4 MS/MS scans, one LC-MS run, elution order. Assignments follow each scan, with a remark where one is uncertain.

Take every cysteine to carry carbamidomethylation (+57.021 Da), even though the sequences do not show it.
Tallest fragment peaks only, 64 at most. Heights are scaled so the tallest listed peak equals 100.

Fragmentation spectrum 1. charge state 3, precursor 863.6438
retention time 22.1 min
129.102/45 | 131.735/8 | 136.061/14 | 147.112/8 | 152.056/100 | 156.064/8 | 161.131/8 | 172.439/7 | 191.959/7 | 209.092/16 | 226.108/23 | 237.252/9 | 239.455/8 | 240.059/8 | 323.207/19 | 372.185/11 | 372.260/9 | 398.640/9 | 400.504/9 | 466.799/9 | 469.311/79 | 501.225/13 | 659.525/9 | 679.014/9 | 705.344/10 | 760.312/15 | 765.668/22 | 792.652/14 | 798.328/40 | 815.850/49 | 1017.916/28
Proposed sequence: no reliable match
Precursor neutral mass: 2587.910 Da

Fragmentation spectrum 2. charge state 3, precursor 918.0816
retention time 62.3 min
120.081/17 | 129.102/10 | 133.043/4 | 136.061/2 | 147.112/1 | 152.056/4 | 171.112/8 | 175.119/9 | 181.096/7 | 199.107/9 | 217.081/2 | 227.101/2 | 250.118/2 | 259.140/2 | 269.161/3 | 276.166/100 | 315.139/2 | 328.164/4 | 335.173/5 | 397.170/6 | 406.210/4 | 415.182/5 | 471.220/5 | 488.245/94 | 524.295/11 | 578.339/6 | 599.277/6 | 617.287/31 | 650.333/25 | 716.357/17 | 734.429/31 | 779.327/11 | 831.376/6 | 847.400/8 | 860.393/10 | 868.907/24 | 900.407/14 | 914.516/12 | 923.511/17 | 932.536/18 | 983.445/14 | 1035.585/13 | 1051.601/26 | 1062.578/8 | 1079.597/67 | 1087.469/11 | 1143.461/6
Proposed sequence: unassigned
Precursor neutral mass: 2751.223 Da

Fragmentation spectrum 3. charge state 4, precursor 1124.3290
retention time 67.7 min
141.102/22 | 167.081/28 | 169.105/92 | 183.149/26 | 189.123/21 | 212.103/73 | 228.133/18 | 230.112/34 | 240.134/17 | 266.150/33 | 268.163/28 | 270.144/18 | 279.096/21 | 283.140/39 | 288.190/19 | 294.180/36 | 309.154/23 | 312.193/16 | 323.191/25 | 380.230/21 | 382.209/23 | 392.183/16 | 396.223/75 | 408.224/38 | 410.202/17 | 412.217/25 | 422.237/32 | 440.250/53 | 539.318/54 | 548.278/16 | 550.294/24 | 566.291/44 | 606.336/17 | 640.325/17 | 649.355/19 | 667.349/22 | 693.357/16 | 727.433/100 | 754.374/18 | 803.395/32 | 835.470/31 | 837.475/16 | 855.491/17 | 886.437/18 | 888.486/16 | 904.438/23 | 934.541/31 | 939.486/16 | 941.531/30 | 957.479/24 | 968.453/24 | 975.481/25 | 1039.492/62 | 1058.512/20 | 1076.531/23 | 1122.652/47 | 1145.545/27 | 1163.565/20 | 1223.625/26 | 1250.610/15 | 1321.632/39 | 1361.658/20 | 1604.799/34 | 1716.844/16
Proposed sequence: no peptide assigned
Precursor neutral mass: 4493.287 Da

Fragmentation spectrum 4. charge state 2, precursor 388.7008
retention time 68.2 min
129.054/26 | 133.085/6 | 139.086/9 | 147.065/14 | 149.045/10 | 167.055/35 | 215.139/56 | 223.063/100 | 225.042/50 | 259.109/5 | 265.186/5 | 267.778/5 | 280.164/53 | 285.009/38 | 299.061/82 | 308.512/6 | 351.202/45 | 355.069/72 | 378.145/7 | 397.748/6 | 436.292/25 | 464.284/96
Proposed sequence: unidentified
Precursor neutral mass: 775.387 Da

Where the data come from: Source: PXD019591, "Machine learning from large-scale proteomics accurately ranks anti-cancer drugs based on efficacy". In terms of species, the sample is from Homo sapiens. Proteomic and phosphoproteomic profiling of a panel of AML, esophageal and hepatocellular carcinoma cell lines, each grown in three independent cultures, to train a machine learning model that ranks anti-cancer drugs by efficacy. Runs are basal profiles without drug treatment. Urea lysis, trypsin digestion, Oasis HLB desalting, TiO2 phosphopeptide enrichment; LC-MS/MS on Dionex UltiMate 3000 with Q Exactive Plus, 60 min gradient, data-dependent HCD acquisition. The sample: material: cancer cell line. Proteolysis: trypsin. What were the spectra measured on? Q Exactive Plus.